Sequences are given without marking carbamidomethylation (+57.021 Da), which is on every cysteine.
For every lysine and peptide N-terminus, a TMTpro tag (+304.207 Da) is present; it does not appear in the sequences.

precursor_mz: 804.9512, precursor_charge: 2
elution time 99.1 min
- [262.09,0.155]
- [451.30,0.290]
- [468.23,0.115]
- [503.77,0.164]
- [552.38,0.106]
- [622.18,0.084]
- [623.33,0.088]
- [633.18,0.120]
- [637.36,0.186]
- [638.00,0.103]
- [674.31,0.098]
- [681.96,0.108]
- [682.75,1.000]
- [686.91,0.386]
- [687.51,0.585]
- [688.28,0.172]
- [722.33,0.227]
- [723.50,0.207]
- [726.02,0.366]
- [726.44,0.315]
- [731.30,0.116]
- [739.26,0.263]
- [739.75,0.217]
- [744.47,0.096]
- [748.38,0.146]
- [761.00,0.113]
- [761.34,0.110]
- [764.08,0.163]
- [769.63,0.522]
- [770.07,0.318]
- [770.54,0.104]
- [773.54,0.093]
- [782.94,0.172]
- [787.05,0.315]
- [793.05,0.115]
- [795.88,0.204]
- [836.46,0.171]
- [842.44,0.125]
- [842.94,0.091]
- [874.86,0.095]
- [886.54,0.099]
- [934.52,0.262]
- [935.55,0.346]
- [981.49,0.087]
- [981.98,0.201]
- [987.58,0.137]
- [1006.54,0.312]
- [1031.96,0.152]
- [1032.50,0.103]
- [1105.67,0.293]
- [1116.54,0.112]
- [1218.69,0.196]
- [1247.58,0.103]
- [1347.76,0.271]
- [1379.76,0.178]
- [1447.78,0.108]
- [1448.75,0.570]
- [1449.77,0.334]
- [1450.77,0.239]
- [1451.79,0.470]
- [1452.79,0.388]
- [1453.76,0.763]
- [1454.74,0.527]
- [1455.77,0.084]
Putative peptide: GMETLVAVLESR
Conf.: probable, 90%
Next best: none
Chemical formula: C63[13C]7H122N16[15N]2O22S
Calculated monoisotopic mass: 1607.8877 Da
Mass error: +0.1 ppm
Intensity explained: 18%
Cleavages seen: 10 of 11
Protein: Putative LacI-family transcriptional regulator (KY5_1444, A0A291Q4C8)
Organism: Streptomyces formicae
Residues the ladder does not order: S11-R12
Peaks accounted for: y2+ (262.09), y6+ (674.31), y7+ (773.54), precursor-H2O++ (795.88), b5+ (836.46), y8+ (886.54), b6+ (935.55), y9+ (987.58), b7+ (1006.54), b8+ (1105.67), y10+ (1116.54), b9+ (1218.69), y11+ (1247.58), b10+ (1347.76)

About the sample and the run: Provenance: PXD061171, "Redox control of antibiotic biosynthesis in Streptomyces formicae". organism=Streptomyces formicae. Recorded for this sample: material: whole-cell biomass; medium: SFM agar; time: 5 days growth. Digested with trypsin. Measured on Orbitrap Eclipse (CID). Expect fragment mass errors of up to 0.5 m/z.